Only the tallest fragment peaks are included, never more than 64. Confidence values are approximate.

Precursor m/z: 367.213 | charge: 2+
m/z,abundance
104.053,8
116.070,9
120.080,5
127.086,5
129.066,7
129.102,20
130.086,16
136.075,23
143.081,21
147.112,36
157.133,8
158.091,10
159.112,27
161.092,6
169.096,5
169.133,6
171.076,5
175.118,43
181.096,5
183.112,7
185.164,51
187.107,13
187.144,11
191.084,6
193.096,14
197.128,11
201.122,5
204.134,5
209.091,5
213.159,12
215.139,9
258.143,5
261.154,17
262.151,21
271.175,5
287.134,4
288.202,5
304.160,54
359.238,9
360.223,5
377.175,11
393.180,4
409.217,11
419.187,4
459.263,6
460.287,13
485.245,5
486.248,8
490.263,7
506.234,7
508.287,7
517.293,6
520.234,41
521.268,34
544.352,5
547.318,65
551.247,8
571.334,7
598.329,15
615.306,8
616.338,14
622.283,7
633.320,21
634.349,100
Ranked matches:
#1 VSSTAIR - confident, 99%
Intensity explained: 32% | Neutral mass: 732.411 Da | Stretches of unproven order: none
Fragment ions:
175.118 → y1
288.202 → y2
359.238 → y3
460.287 → y4
547.318 → y5
634.349 → y6
187.107 → b2
158.091 → y1-NH3
271.175 → y2-NH3
616.338 → y6-H2O
169.096 → b2-H2O
159.112 → a2

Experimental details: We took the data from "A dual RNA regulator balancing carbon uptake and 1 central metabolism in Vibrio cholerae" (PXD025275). The sample was taken from Vibrio cholerae O1 biovar El Tor str. N16961. Co-immunoprecipitation proteomics to identify proteins binding the small protein VcdP in Vibrio cholerae. Wild-type cells carrying an empty vector control or a SPA-tagged VcdP over-expression plasmid were pulled down with anti-FLAG antibody, in three replicates each. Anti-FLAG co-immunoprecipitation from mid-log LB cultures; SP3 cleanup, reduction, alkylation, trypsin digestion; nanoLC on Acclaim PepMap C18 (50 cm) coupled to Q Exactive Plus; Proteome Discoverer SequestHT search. Conditions of this sample: material: cell lysate immunoprecipitate; genotype: wild type with SPA-tagged vcdP over-expression plasmid; treatment: anti-FLAG pull-down; medium: LB; time: mid-log phase. The proteins were cleaved with trypsin. Instrument and fragmentation method: Q Exactive Plus, HCD.